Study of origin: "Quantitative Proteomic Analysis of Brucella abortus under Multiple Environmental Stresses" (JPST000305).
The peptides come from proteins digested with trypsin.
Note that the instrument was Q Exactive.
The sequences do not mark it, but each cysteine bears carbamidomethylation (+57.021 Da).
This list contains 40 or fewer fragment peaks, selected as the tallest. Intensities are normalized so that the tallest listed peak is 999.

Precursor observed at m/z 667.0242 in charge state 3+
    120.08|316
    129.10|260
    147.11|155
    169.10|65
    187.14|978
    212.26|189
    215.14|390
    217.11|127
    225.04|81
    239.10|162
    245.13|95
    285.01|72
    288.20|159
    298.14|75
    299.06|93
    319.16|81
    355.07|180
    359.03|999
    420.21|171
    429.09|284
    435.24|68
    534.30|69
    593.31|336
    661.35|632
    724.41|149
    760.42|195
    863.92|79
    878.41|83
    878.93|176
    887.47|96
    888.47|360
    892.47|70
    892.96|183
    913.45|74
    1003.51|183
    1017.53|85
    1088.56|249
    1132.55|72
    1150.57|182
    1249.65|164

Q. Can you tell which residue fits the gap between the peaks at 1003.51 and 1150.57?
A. The match is phenylalanine (F): gap 147.06, residue mass 147.07.

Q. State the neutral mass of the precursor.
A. 1998.051 Da = 3 × (m/z − 1.00728).

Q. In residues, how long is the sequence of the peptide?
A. The peptide is 20 residues long.

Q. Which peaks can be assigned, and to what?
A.
mz,ion
147.11,y1+
319.16,y3+
420.21,y4+
661.35,y7+
760.42,y8+
888.47,y10+
1003.51,y11+
1150.57,y12+
1249.65,y13+
892.96,y18++
215.14,b2+
129.10,y1-H2O+
1132.55,y12-H2O+
187.14,a2+
435.24,int(PTHV)
534.30,int(PTHVV)
120.08,imm. F

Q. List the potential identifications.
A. TLTPTHVVFN[+0.9840]GAVGALTGDK
Chance of being right: 98%
Alternative assignments: none found